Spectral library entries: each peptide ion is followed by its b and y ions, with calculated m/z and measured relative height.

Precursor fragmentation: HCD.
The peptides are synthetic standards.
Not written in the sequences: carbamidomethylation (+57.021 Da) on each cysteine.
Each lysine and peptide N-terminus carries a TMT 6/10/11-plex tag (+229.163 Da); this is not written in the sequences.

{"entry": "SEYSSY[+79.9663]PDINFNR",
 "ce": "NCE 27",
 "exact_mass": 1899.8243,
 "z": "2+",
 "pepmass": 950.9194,
 "ions": [[175.119, 18.0, "y1"], [289.162, 8.0, "y2"], [317.202, 16.0, "b1"], [436.230, 8.0, "y3"], [446.245, 29.0, "b2"], [550.273, 20.0, "y4"], [609.308, 24.0, "b3"], [663.357, 100.0, "y5"], [696.340, 15.0, "b4"], [783.372, 8.0, "b5"], [875.437, 22.0, "y7"], [1026.402, 23.0, "b6"], [1118.467, 5.0, "y8"], [1205.499, 6.0, "y9"], [1238.482, 53.0, "b8"], [1292.531, 13.0, "y10"], [1351.566, 10.0, "b9"], [1455.594, 10.0, "y11"], [1465.609, 8.0, "b10"], [1584.637, 5.0, "y12"], [1726.720, 4.0, "b12"]]}

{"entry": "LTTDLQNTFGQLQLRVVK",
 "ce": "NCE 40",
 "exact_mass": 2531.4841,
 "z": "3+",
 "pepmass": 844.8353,
 "ions": [[343.254, 47.9, "b1"], [365.760, 1.4, "y4^2"], [376.276, 45.1, "y1"], [422.303, 2.8, "y5^2"], [444.302, 19.7, "b2"], [475.344, 23.9, "y2"], [486.332, 4.2, "y6^2"], [542.874, 2.8, "y7^2"], [545.350, 9.9, "b3"], [574.413, 23.9, "y3"], [606.903, 2.8, "y8^2"], [635.414, 5.6, "y9^2"], [660.377, 100.0, "b4"], [708.948, 7.0, "y10^2"], [730.514, 5.6, "y4"], [759.472, 8.5, "y11^2"], [773.461, 31.0, "b5"], [816.493, 11.3, "y12^2"], [843.598, 5.6, "y5"], [880.523, 12.7, "y13^2"], [901.519, 29.6, "b6"], [937.065, 25.3, "y14^2"], [980.047, 5.6, "b15^2"], [994.578, 7.0, "y15^2"], [1015.562, 16.9, "b7"], [1029.581, 4.2, "b16^2"], [1045.102, 7.0, "y16^2"], [1079.115, 4.2, "b17^2"], [1084.740, 8.5, "y7"], [1095.626, 16.9, "y17^2"], [1116.610, 11.3, "b8"], [1212.799, 2.8, "y8"], [1263.678, 2.8, "b9"], [1269.820, 19.7, "y9"], [1320.700, 4.2, "b10"], [1416.889, 12.7, "y10"], [1448.758, 4.2, "b11"], [1517.937, 8.5, "y11"], [1561.842, 1.4, "b12"], [1631.979, 11.3, "y12"], [1760.038, 4.2, "y13"], [1873.122, 1.4, "y14"]]}

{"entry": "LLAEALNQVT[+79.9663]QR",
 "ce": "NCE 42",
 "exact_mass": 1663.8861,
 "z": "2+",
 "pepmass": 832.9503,
 "ions": [[175.119, 40.0, "y1"], [303.178, 36.0, "y2"], [343.254, 100.0, "b1"], [456.338, 56.0, "b2"], [527.375, 35.0, "b3"], [656.418, 55.0, "b4"], [727.455, 54.0, "b5"], [840.539, 23.0, "b6"], [954.582, 16.0, "b7"], [1082.641, 6.0, "b8"]]}

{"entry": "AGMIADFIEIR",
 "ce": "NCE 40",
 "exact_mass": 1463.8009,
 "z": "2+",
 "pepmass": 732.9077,
 "ions": [[175.119, 64.0, "y1"], [288.203, 91.0, "y2"], [301.207, 23.0, "b1"], [339.203, 3.0, "y5^2"], [358.229, 24.0, "b2"], [417.246, 5.0, "y3"], [489.269, 47.0, "b3"], [530.330, 4.0, "y4"], [602.353, 28.0, "b4"], [673.390, 14.0, "b5"], [677.398, 77.0, "y5"], [788.417, 100.0, "b6"], [792.425, 6.0, "y6"], [863.462, 8.0, "y7"], [935.486, 32.0, "b7"], [976.546, 6.0, "y8"], [1048.570, 7.0, "b8"], [1107.587, 2.0, "y9"], [1164.608, 9.0, "y10"], [1177.612, 8.0, "b9"]]}

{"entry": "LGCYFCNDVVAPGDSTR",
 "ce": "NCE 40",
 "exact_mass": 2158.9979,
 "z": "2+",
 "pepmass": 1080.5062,
 "ions": [[175.119, 48.0, "y1"], [276.167, 11.0, "y2"], [343.254, 36.0, "b1"], [363.199, 100.0, "y3"], [400.276, 22.0, "b2"], [478.226, 6.0, "y4"], [535.247, 4.0, "y5"], [560.306, 40.0, "b3"], [632.300, 40.0, "y6"], [703.337, 21.0, "y7"], [723.370, 34.0, "b4"], [802.405, 13.0, "y8"], [870.438, 23.0, "b5"], [901.474, 50.0, "y9"], [1016.501, 9.0, "y10"], [1030.469, 10.0, "b6"], [1130.544, 5.0, "y11"], [1144.512, 7.0, "b7"], [1259.539, 57.0, "b8"], [1290.574, 6.0, "y12"], [1358.607, 11.0, "b9"], [1437.643, 5.0, "y13"], [1457.675, 4.0, "b10"], [1528.713, 2.0, "b11"], [1600.706, 3.0, "y14"], [1817.758, 4.0, "y16"]]}

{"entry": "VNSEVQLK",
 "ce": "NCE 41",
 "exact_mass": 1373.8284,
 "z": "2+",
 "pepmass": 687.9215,
 "ions": [[329.239, 41.0, "b1"], [376.276, 100.0, "y1"], [443.282, 36.0, "b2"], [489.360, 38.0, "y2"], [530.314, 22.0, "b3"], [617.418, 27.0, "y3"], [659.356, 85.0, "b4"], [716.487, 20.0, "y4"], [758.425, 43.0, "b5"], [845.529, 7.0, "y5"], [886.483, 42.0, "b6"], [932.561, 8.0, "y6"], [999.567, 11.0, "b7"], [1046.604, 18.0, "y7"]]}

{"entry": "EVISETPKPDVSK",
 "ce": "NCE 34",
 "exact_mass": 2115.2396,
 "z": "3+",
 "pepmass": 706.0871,
 "ions": [[359.213, 50.0, "b1"], [376.276, 12.5, "y1"], [458.281, 50.0, "b2"], [463.308, 25.0, "y2"], [562.376, 75.0, "y3"], [571.365, 37.5, "b3"], [614.887, 75.0, "y7^2"], [658.397, 25.0, "b4"], [665.411, 37.5, "y8^2"], [671.903, 100.0, "b8^2"], [773.448, 37.5, "y10^2"], [774.456, 87.5, "y5"], [777.943, 75.0, "b10^2"], [787.440, 25.0, "b5"], [829.990, 12.5, "y11^2"], [879.524, 12.5, "y12^2"], [888.488, 25.0, "b6"]]}

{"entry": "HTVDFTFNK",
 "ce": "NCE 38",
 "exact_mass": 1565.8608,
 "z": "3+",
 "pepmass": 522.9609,
 "ions": [[184.118, 5.0, "b1^2"], [234.642, 13.0, "b2^2"], [284.176, 7.0, "b3^2"], [341.690, 92.0, "b4^2"], [367.229, 31.0, "b1"], [376.276, 58.0, "y1"], [415.224, 7.0, "b5^2"], [465.748, 3.0, "b6^2"], [468.277, 33.0, "b2"], [490.319, 100.0, "y2"], [567.345, 21.0, "b3"], [637.387, 64.0, "y3"], [682.372, 86.0, "b4"], [738.435, 19.0, "y4"], [829.441, 18.0, "b5"], [885.503, 3.0, "y5"], [930.488, 7.0, "b6"]]}

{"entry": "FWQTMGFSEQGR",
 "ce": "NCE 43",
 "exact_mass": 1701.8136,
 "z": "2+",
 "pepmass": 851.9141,
 "ions": [[175.119, 46.0, "y1"], [232.140, 17.0, "y2"], [360.199, 47.0, "y3"], [377.239, 100.0, "b1"], [489.242, 6.0, "y4"], [563.318, 34.0, "b2"], [576.274, 13.0, "y5"], [691.377, 32.0, "b3"], [723.342, 4.0, "y6"], [780.363, 15.0, "y7"], [792.424, 24.0, "b4"], [911.404, 10.0, "y8"], [923.465, 7.0, "b5"], [980.486, 16.0, "b6"], [1012.452, 11.0, "y9"], [1127.555, 3.0, "b7"], [1140.510, 8.0, "y10"], [1326.590, 9.0, "y11"], [1343.629, 2.0, "b9"]]}

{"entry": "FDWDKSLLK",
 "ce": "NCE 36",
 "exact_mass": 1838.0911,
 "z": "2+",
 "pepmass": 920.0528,
 "ions": [[376.276, 88.0, "y1"], [377.239, 15.0, "b1"], [489.360, 26.0, "y2"], [492.266, 82.0, "b2"], [523.871, 100.0, "y5^2"], [602.444, 14.0, "y3"], [619.335, 11.0, "b6^2"], [674.424, 67.0, "y7^2"], [689.476, 29.0, "y4"], [731.937, 13.0, "y8^2"], [732.419, 26.0, "b8^2"], [793.372, 83.0, "b4"], [1046.734, 50.0, "y5"], [1150.630, 18.0, "b5"], [1161.761, 14.0, "y6"], [1237.662, 19.0, "b6"], [1347.840, 37.0, "y7"], [1350.746, 21.0, "b7"], [1462.867, 13.0, "y8"]]}

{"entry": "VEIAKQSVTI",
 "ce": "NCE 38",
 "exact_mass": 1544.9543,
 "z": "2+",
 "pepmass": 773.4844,
 "ions": [[132.102, 1.0, "y1"], [233.150, 10.0, "y2"], [329.239, 44.0, "b1"], [458.281, 60.0, "b2"], [500.334, 28.0, "b5^2"], [564.363, 45.0, "b6^2"], [571.365, 29.0, "b3"], [607.879, 100.0, "b7^2"], [642.402, 26.0, "b4"], [657.413, 60.0, "b8^2"], [707.937, 34.0, "b9^2"], [904.567, 10.0, "y6"], [975.604, 13.0, "y7"], [999.660, 3.0, "b5"], [1088.688, 8.0, "y8"], [1127.719, 2.0, "b6"], [1217.730, 15.0, "y9"]]}

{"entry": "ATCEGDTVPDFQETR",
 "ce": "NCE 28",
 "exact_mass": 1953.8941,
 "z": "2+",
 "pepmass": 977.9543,
 "ions": [[175.119, 16.5, "y1"], [276.167, 32.9, "y2"], [301.207, 28.2, "b1"], [402.255, 16.5, "b2"], [405.209, 3.5, "y3"], [533.268, 3.5, "y4"], [562.286, 8.2, "b3"], [680.336, 100.0, "y5"], [691.328, 21.2, "b4"], [748.350, 4.7, "b5"], [795.363, 2.4, "y6"], [863.377, 63.5, "b6"], [892.416, 50.6, "y7"], [964.424, 20.0, "b7"], [991.484, 8.2, "y8"], [1063.493, 51.8, "b8"], [1092.532, 37.6, "y9"], [1264.580, 9.4, "y11"], [1275.572, 32.9, "b10"], [1393.623, 2.4, "y12"], [1553.654, 2.4, "y13"], [1654.701, 2.4, "y14"], [1679.742, 2.4, "b13"]]}